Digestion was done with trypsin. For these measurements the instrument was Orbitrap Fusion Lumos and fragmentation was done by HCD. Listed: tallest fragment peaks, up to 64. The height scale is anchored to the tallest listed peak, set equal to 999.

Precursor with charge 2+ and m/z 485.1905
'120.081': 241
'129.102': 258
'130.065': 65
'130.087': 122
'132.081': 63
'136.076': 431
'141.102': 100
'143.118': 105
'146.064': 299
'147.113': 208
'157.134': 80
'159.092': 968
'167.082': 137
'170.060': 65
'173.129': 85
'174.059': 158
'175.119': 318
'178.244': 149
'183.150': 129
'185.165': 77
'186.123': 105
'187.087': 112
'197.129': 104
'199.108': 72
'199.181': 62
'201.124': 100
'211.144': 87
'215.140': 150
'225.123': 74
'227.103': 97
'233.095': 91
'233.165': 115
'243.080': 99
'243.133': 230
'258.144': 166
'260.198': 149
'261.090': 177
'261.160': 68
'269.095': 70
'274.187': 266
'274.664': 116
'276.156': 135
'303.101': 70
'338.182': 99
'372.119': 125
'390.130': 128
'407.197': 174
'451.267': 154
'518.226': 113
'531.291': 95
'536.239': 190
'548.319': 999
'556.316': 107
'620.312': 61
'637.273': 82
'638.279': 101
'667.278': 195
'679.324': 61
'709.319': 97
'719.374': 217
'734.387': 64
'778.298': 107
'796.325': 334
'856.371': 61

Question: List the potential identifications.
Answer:
- [Acetyl]-MEMEMEK, probability 0.99

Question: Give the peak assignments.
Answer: {"129.102": "y1-H2O+", "130.087": "y1-NH3+", "146.064": "a1+", "147.113": "y1+", "174.059": "b1+", "258.144": "y2-H2O+", "276.156": "y2+", "303.101": "b2+", "390.130": "int. EME", "407.197": "y3+", "518.226": "y4-H2O+", "536.239": "y4+", "667.278": "y5+", "796.325": "y6+"}

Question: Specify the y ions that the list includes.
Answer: y1, y2, y3, y4, y5 and y6.